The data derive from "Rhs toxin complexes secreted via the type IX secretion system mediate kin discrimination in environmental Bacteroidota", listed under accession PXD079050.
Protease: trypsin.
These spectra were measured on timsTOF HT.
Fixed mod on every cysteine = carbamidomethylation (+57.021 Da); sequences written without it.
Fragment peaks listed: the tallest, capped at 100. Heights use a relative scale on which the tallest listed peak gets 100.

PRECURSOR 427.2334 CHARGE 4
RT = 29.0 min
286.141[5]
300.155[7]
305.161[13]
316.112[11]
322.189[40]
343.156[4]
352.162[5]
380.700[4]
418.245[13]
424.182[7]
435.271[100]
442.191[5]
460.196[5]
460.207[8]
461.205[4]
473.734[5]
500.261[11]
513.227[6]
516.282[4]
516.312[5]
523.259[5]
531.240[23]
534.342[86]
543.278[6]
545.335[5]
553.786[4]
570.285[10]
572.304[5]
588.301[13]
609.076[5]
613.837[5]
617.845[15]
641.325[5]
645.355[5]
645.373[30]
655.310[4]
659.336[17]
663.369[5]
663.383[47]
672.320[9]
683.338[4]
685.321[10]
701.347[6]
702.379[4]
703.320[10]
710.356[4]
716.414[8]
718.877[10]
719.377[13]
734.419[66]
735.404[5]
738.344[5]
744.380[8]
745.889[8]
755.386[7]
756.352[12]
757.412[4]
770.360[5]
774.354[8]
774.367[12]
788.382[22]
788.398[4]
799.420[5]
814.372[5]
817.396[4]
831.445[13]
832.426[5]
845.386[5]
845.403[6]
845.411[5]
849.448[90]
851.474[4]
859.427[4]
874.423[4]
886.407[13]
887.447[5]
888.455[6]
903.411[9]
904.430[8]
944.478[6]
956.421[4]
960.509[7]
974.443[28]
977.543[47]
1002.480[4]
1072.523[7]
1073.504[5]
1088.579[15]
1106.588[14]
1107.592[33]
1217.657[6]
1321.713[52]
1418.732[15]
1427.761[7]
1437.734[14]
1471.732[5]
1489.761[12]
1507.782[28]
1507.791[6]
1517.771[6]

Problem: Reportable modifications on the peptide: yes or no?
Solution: No modifications to list.

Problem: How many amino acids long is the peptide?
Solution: 15 residues long.

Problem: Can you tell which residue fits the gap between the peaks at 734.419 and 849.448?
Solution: Measured gap 115.029 versus residue mass 115.027: a match to aspartate (D).

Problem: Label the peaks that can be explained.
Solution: y2 +FR (322.189), y3 +L (435.271), y4 +V (534.342), y5 +E (663.383), y6 +A (734.419), y7 +D (849.448), y8 +K (977.543), y9 +E (1106.588), y10^2 +K (617.845), y11 +S (1321.713), y12^2 +D (718.877), y13 +A (1507.782), y2-17 (305.161), y3-17 (418.245), y5-18 (645.373), y6-18 (716.414), y7-18 (831.445), y7-17 (832.426), y8-17 (960.509), y9-18 (1088.579), y10-17 (1217.657), y12-18 (1418.732), y12-17^2 (710.356), y13-18 (1489.761), y13-17^2 (745.889), VAD internal (286.141), AEV internal (300.155), DAE internal (316.112), DSKE internal (460.207), y12^2 M+1 (719.377)

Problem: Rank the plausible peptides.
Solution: {"VVADSKEKDAEVLFR": "firm"}

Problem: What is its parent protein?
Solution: Tetratricopeptide repeat protein (D1632_17585, A0A3M7L824), residues 120 to 134.

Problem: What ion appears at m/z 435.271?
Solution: m/z: 435.271 | Ion: y3 | Description: the last 3 residues (LFR), charge 1+

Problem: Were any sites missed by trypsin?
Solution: Cleavage did not occur after K6 and K8; the total is 2.

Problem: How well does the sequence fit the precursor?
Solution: We calculate m/z 427.2334, so the error is -0.1 ppm.